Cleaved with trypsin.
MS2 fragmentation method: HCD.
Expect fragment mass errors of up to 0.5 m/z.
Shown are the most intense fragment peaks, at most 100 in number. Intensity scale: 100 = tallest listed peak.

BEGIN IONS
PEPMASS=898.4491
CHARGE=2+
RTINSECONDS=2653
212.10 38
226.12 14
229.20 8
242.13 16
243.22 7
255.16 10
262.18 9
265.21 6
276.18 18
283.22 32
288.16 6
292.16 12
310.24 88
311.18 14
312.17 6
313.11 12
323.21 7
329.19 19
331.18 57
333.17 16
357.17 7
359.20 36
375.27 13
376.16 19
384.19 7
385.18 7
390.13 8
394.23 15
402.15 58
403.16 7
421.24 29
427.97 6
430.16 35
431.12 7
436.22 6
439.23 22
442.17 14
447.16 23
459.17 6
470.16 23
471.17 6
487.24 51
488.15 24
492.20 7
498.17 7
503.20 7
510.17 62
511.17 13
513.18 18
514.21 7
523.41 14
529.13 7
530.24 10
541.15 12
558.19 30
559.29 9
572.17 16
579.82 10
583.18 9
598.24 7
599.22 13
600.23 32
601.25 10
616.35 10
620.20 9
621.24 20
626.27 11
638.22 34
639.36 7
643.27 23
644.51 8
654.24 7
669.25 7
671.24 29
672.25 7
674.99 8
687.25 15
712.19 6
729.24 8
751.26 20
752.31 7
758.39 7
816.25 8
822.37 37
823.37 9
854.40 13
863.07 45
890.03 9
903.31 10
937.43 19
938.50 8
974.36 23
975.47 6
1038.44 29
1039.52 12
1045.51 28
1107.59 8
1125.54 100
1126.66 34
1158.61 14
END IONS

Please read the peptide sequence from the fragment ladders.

Taking the precursor at m/z 898.4491 with its charge of 2+, we get a neutral mass of 1794.884 Da.

y-ion ladder, read starting at the C-terminus, from H2O plus a proton (19.018):
y2 310.24: +291.22 = a mass that would fit C(+57.02) + M, or K/Q + Y
y3 439.23: +128.99 = E
y4 510.17: +70.94 = A
y5 638.22: +128.05 = K/Q
y6 751.26: +113.04 = L/I
y7 822.37: +71.11 = A
y8 937.43: +115.06 = D
y9 1038.44: +101.01 = T
y10 1125.54: +87.10 = S
Intact peptide (MH+) less the final y ion: 670.35 = an unread stretch

b ladder from the N-terminus, baseline proton = 1.007:
b ion 226.12: +225.11 = a mass that would fit K/Q + P
b ion 283.22: +57.10 = G
b ion 430.16: +146.94 = F
b ion 558.19: +128.03 = K/Q
b ion 671.24: +113.05 = L/I
b ion 758.39: +87.15 = S
b ion 974.36: +215.97 = a mass that would fit D + T, or E + S
b ion 1045.51: +71.15 = A
b ion 1158.61: +113.10 = L/I

Putting the steps together: [225.11 Da]GF(K/Q)LSTDAL(K/Q)AE[291.22 Da]. This is not a full sequence. I and L are not distinguished.

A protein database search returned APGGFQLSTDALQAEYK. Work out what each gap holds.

APG accounts for the 225.11 gap (calc. 225.111).
YK accounts for the 291.22 gap (calc. 291.158).
Peptide mass: 1794.879 Da (calculated).

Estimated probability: 99%
Peak annotations: y2 +YK 310.24 | y3 +E 439.23 | y4 +A 510.17 | y5 +Q 638.22 | y6 +L 751.26 | y7 +A 822.37 | y8 +D 937.43 | y9 +T 1038.44 | y10 +S 1125.54 | y16(2+) 863.07 | b3 +APG 226.12 | b4 +G 283.22 | b5 +F 430.16 | b6 +Q 558.19 | b7 +L 671.24 | b8 +S 758.39 | b10 +TD 974.36 | b11 +A 1045.51 | b12 +L 1158.61 | y2-H2O 292.16 | y4-H2O 492.20 | y5-H2O 620.20 | y5-NH3 621.24 | y10-H2O 1107.59 | b4-H2O 265.21 | b6-NH3 541.15 | b7-NH3 654.24 | a4 255.16 | a5 402.15 | a6 530.24 | a7 643.27 | b5 iso1 431.12 | y4 iso1 511.17 | b6 iso1 559.29 | y5 iso1 639.36 | b7 iso1 672.25 | y6 iso1 752.31 | y7 iso1 823.37 | y8 iso1 938.50 | b10 iso1 975.47 | y9 iso1 1039.52 | y10 iso1 1126.66